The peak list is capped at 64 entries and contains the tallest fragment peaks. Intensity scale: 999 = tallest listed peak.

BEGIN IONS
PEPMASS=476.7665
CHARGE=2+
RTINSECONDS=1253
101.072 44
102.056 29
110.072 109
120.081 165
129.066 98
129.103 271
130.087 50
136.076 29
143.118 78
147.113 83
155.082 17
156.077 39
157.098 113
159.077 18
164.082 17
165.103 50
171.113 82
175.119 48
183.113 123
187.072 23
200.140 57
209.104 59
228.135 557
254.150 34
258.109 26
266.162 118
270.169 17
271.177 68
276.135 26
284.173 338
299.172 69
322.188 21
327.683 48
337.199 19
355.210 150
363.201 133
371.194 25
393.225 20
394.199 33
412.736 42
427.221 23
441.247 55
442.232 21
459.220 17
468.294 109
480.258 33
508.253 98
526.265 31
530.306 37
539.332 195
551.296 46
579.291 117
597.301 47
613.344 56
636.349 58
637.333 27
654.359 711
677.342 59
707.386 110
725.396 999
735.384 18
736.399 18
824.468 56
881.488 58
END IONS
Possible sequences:
1. AGVAN[Deamidated]ALAHK (prob. 0.99)
Chemical formula: C41H69N13O13; Calculated monoisotopic mass: 951.5138 Da; Matched intensity: 78%; Bond coverage: 9 of 9
Identified fragments:
a2	101.072
immonium H	110.072
b2	129.066
y1-H2O	129.103
y1-NH3	130.087
int(VA-CO)	143.118
y1	147.113
int(GV)	157.098
int(AN[Deamidated]-CO)	159.077
int(VA)	171.113
int(AN[Deamidated])	187.072
a3	200.140
int(AH)	209.104
b3	228.135
int(AN[Deamidated]A)	258.109
y2-H2O	266.162
y5++	270.169
a4	271.177
y2	284.173
b4	299.172
int(LAH)	322.188
y6++	327.683
y3-H2O	337.199
y3	355.210
y7++	363.201
int(AN[Deamidated]AL)	371.194
int(ALAH)	393.225
y8++	412.736
y9++	441.247
y4	468.294
y5	539.332
y6-NH3	637.333
y6	654.359
y7	725.396
y8	824.468
y9	881.488

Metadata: This sample is of Homo sapiens origin. Sample details: material: blood plasma; clinical group: obesity; extract: undepleted plasma digest. Peptide fragmentation: HCD.